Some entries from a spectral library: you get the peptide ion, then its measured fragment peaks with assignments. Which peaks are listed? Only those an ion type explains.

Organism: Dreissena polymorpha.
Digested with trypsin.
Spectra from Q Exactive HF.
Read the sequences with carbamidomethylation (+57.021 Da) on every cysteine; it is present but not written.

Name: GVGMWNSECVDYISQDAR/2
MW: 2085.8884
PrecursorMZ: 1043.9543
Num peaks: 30
157.097 5 b2+
159.092 50 immonium W
175.119 25 y1+
189.070 5 internal GM
214.119 56 b3+
246.156 100 y2+
290.131 5 internal MW-CO
301.129 15 internal WN
317.164 7 a4+
318.126 6 internal MW
345.159 6 b4+
361.181 19 y3+
375.146 7 internal GMW
432.171 7 internal MWN
489.243 6 y4+
503.244 17 a5+
531.238 9 b5+
576.275 90 y5+
628.255 6 b6-NH3+
689.360 35 y6+
852.420 77 y7+
967.447 67 y8+
1066.523 38 y9+
1226.544 69 y10+
1355.592 55 y11+
1442.626 71 y12+
1538.658 8 y13-H2O+
1539.651 24 y13-NH3+
1556.665 71 y13+
1742.740 23 y14+
Estimated probability: 0.99

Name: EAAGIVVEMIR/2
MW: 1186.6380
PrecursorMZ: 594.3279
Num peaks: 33
84.045 9 immonium E-H2O
86.097 92 immonium L/I
101.071 4 internal AG-CO
102.055 15 a1+
129.066 7 internal AG
143.118 15 internal GI-CO
171.113 9 internal GI
173.092 29 a2+
175.119 36 y1+
183.076 11 b2-H2O+
199.144 4 internal VV
201.087 18 b2+
201.124 9 internal VE-CO
229.119 6 internal VE
242.151 8 internal AGI
254.113 27 b3-H2O+
271.177 8 y2-NH3+
288.203 4 y2+
311.135 29 b4-H2O+
328.187 3 internal VVE
329.147 8 b4+
402.217 6 y3-NH3+
414.232 4 a5+
419.242 19 y3+
424.221 3 b5-H2O+
442.228 3 b5+
459.226 3 internal VVEM
548.285 21 y4+
647.356 51 y5+
746.423 100 y6+
859.506 13 y7+
916.529 34 y8+
987.568 23 y9+
Estimated probability: 0.99

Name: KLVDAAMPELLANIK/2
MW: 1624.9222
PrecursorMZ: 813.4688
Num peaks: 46
129.102 100 y1-H2O+
130.087 8 y1-NH3+
147.113 16 y1+
186.087 6 internal AN
199.107 6 internal PE-CO
214.191 6 a2+
224.176 11 b2-H2O+
225.159 7 b2-NH3+
227.102 12 internal PE
242.186 13 b2+
258.107 7 internal DAA
260.197 12 y2+
286.139 6 internal VDA
299.170 6 internal LAN
313.259 7 a3+
323.244 17 b3-H2O+
340.187 22 internal PEL
341.255 15 b3+
357.213 8 y3-NH3+
374.240 24 y3+
389.148 6 internal DAAM
428.248 5 y4-NH3+
445.276 26 y4+
453.271 10 internal PELL
456.283 14 b4+
524.308 8 internal PELLA
527.322 9 b5+
558.359 12 y5+
598.355 17 b6+
638.351 14 internal PELLAN
671.444 10 y6+
729.397 27 b7+
880.512 7 y8-NH3+
897.540 70 y8+
955.488 15 b9+
1028.579 22 y9+
1068.579 19 b10+
1081.594 6 y10-H2O+
1099.614 23 y10+
1170.659 19 y11+
1181.656 4 b11+
1252.689 5 b12+
1285.685 26 y12+
1366.726 8 b13+
1384.755 18 y13+
1497.822 7 y14+
Estimated probability: 0.99

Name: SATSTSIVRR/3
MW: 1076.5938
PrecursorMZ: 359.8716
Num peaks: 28
86.097 37 immonium L/I
112.087 13 immonium R-NH3
131.082 100 a2+
157.109 2 y1-H2O+
158.092 2 y1-NH3+
159.076 25 b2+
161.092 35 internal TS-CO
171.077 13 internal TS-H2O
173.129 10 internal SI-CO
175.119 65 y1+
189.087 22 internal TS
201.123 6 internal SI
315.706 8 y5++
366.230 20 y6++
400.742 2 y7-H2O++
409.745 28 y7++
413.262 10 y3-NH3+
430.291 3 y3+
451.266 5 y8-H2O++
460.270 56 y8++
486.783 5 y9-H2O++
495.788 9 y9++
526.346 7 y4-NH3+
613.378 17 y5-NH3+
630.403 4 y5+
714.423 7 y6-NH3+
731.453 2 y6+
801.454 5 y7-NH3+
Estimated probability: 0.99

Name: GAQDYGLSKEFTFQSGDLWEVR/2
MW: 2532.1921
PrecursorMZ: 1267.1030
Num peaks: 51
175.119 42 y1+
216.134 12 internal SK
244.092 17 internal QD
257.124 9 b3+
274.187 52 y2+
336.119 12 internal DYG
372.151 29 b4+
403.231 20 y3+
407.154 8 internal QDY
464.179 8 internal QDYG
507.221 13 a5+
535.213 12 b5+
589.311 20 y4+
592.236 15 b6+
660.317 9 y11-H2O++
677.325 9 a7+
687.307 10 b7-H2O+
702.393 100 y5+
705.320 27 b7+
774.345 9 b8-H2O+
792.350 15 b8+
817.418 9 y6+
874.442 27 y7+
914.952 11 y15++
961.474 62 y8+
999.995 18 y17++
1031.481 15 b10-H2O+
1049.491 35 b10+
1071.518 7 y9-H2O+
1072.517 17 y9-NH3+
1081.530 36 y18++
1089.529 36 y9+
1194.561 6 y20-NH3++
1196.559 17 b11+
1236.599 56 y10+
1258.099 23 prec-H2O++
1279.594 7 b12-H2O+
1297.610 12 b12+
1337.645 76 y11+
1444.677 7 b13+
1484.716 87 y12+
1572.728 7 b14+
1573.738 7 b14+ M+1
1595.762 13 y13-H2O+
1613.759 91 y13+
1741.854 45 y14+
1811.871 8 y15-NH3+
1828.895 74 y15+
1831.824 18 b17+
1941.952 13 y16+
1998.999 36 y17+
Estimated probability: 0.99